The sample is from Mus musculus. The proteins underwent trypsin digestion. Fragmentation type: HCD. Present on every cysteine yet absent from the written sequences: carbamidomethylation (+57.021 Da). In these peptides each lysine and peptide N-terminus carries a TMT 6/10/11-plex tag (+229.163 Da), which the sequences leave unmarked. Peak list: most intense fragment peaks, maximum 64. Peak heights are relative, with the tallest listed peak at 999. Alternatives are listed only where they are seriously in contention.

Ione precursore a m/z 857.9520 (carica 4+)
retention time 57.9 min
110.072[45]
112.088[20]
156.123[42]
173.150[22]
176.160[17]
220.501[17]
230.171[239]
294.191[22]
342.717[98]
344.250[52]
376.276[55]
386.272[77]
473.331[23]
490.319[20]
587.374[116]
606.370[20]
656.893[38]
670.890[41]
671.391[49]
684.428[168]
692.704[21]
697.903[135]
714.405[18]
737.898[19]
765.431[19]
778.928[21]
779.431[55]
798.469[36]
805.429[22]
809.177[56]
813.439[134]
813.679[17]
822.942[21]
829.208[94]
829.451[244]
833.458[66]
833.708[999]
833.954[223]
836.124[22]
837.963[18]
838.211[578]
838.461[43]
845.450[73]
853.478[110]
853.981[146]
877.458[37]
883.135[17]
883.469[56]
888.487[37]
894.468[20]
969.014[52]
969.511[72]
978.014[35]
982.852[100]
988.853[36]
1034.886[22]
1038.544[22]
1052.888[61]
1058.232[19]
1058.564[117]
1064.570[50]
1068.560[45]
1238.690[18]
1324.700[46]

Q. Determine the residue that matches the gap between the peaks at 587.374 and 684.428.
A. With a residue mass of 97.053, proline (P) matches the gap of 97.054.

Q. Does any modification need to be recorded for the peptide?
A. Yes, phosphorylation on S10.

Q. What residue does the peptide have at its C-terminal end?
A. Lysine, i.e. K.

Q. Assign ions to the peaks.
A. {"y1": 376.276, "y2": 490.319, "y3": 587.374, "y3++": 294.191, "y4": 684.428, "y4++": 342.717, "y5": 798.469, "y9": 1238.690, "y10++": 697.903, "y13++": 853.478, "b1": 386.272, "b6++": 606.370, "b7++": 670.890, "b8++": 714.405, "b9++": 778.928, "b10-H3PO4++": 813.439, "b13-H3PO4++": 969.014, "precursor-H3PO4++++": 833.458, "Imm-R-NH3": 112.088, "whole tag": 230.171, "b7++ M+1": 671.391, "y13++ M+1": 853.981, "b13-H3PO4++ M+1": 969.511}

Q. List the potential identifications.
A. RPNKQEESES[Phospho]PVDRPLTENPPNK
Confidence in the match: 99%

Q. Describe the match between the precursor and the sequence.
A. The m/z calculates to 857.9499, so the error is +2.4 ppm.

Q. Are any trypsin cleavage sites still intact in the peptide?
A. 1 altogether: after K4.

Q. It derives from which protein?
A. SRSF protein kinase 1 (Srpk1, O70551), residues 302 to 324.